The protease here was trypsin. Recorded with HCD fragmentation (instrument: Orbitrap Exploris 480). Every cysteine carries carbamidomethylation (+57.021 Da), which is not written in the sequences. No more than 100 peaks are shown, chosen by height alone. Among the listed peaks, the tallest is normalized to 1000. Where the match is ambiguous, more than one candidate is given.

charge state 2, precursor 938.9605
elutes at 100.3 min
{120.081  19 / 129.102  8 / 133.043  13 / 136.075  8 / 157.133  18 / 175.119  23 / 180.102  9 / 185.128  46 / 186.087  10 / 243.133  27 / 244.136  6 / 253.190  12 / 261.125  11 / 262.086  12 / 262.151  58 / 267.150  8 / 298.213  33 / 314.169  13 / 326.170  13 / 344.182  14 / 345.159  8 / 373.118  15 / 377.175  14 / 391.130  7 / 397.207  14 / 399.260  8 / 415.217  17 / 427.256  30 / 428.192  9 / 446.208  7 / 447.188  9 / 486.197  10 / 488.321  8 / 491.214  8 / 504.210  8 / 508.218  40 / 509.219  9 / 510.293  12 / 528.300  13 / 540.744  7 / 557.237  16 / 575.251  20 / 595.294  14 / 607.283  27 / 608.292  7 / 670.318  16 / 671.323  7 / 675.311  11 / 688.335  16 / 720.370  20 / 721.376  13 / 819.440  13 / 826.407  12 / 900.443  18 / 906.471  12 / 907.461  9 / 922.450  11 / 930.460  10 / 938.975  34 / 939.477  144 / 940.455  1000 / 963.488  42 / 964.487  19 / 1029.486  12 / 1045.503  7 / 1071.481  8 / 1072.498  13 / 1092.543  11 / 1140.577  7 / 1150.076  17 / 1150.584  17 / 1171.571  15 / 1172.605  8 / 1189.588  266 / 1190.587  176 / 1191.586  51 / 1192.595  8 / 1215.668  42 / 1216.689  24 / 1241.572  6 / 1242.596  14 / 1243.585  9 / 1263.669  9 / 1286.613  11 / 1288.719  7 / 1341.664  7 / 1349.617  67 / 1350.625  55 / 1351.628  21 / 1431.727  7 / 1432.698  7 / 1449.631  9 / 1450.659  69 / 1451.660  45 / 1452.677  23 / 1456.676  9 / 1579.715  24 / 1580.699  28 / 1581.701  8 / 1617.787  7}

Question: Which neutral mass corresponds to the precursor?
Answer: The calculation (m/z − 1.00728) × 2 returns 1875.906 Da.

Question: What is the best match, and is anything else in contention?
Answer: LAIETCPEGSVLVMDSR (confident)

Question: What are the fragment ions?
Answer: 133.043 imm. C(cam), 157.133 a2, 175.119 y1, 185.128 b2, 243.133 internal IE, 244.136 internal IE isotope, 262.086 internal TC, 262.151 y2, 298.213 b3, 314.169 internal AIE, 326.170 internal IET-H2O, 344.182 internal IET, 373.118 internal ETC-H2O, 377.175 y3, 391.130 internal ETC, 399.260 a4, 415.217 internal AIET, 427.256 b4, 504.210 internal IETC, 508.218 y4, 509.219 y4 isotope, 510.293 b5-H2O, 528.300 b5, 595.294 y11^2, 607.283 y5, 608.292 y5 isotope, 670.318 b6-H2O, 671.323 b6-H2O isotope, 675.311 y12^2, 688.335 b6, 720.370 y6, 721.376 y6 isotope, 819.440 y7, 906.471 y8, 930.460 parent-NH3^2, 963.488 y9, 964.487 y9 isotope, 1092.543 y10, 1171.571 y11-H2O, 1189.588 y11, 1190.587 y11 isotope, 1191.586 y11 2nd isotope, 1192.595 y11 3rd isotope, 1349.617 y12, 1350.625 y12 isotope, 1351.628 y12 2nd isotope, 1450.659 y13, 1451.660 y13 isotope, 1579.715 y14

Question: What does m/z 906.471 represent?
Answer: mz=906.471; ion=y8; description=the last 8 residues (SVLVMDSR), charge 1+

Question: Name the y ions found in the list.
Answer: y1, y2, y3, y4, y5, y6, y7, y8, y9, y10, y11, y12, y13 and y14.

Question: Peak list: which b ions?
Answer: b2, b3, b4, b5 and b6.